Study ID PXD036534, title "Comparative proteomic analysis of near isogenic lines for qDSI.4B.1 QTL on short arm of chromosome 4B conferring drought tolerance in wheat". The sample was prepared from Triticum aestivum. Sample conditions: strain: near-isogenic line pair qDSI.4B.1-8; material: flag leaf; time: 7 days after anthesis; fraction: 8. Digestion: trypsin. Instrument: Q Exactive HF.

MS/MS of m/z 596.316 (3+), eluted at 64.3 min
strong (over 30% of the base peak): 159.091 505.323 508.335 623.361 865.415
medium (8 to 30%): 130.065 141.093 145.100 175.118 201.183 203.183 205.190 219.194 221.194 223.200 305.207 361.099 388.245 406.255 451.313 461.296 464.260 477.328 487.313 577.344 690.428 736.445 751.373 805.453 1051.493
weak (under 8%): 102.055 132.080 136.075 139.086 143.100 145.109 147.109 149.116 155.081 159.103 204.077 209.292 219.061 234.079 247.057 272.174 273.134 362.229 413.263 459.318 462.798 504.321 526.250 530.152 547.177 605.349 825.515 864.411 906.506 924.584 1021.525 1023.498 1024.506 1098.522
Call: [iTRAQ8plex]-TVPC[Methylthio]NWLDGK[iTRAQ8plex]
Reliability: secure, 99%
Other candidates: none close
Mods: an iTRAQ 8-plex tag on the N-terminus, methylthio (MMTS) blocking on C4 and an iTRAQ 8-plex tag on K10; Theoretical neutral mass: 1785.9367 Da; Explained intensity: 58%; Cleavages seen: 8 of 9; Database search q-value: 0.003; Neutral mass: 1785.926 Da; Residues the ladder does not order: P3-C4
Interpreted peaks: immonium W = 159.09 | int(PC[Methylthio]-CO) = 219.06 | int(PC[Methylthio]) = 247.06 | intact tag = 305.21 | int(PC[Methylthio]N) = 361.10 | b1 = 406.26 | y1 = 451.31 | a2 = 477.33 | b2-H2O = 487.31 | b2 = 505.32 | y2 = 508.34 | int(PC[Methylthio]NW) = 547.18 | y3-H2O = 605.35 | y3 = 623.36 | y4 = 736.45 | b4 = 751.37 | b5 = 865.42 | a6 = 1023.50 | a6 isotope = 1024.51 | b6 = 1051.49